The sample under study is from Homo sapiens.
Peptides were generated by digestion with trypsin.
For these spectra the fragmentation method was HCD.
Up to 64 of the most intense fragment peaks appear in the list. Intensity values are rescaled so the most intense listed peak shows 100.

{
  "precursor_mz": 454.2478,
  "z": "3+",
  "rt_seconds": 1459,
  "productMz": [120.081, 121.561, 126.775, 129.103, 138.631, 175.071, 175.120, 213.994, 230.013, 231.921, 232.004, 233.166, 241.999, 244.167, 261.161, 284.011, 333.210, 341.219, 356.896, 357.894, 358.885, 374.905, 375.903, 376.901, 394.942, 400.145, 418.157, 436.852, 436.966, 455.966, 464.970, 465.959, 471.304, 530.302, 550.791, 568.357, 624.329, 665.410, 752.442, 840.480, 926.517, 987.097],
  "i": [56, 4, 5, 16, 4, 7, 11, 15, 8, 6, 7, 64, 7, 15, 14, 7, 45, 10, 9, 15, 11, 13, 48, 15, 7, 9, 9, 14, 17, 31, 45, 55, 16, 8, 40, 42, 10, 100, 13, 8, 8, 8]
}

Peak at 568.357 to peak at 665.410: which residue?
The difference is 97.053, which corresponds to proline (P), residue mass 97.053.

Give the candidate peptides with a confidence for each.
LFSSSSSPPPAKR [0.99]

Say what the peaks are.
175.12: y1; 471.30: y4; 568.36: y5; 665.41: y6; 333.21: y6²⁺; 752.44: y7; 926.52: y9; 550.79: y11²⁺; 624.33: y12²⁺; 261.16: b2; 233.17: a2; 175.07: int(SS); 120.08: imm. F

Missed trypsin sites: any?
Yes: after K12 (1 in all).

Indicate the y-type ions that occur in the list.
y1, y4, y5, y6, y7, y9, y11 and y12.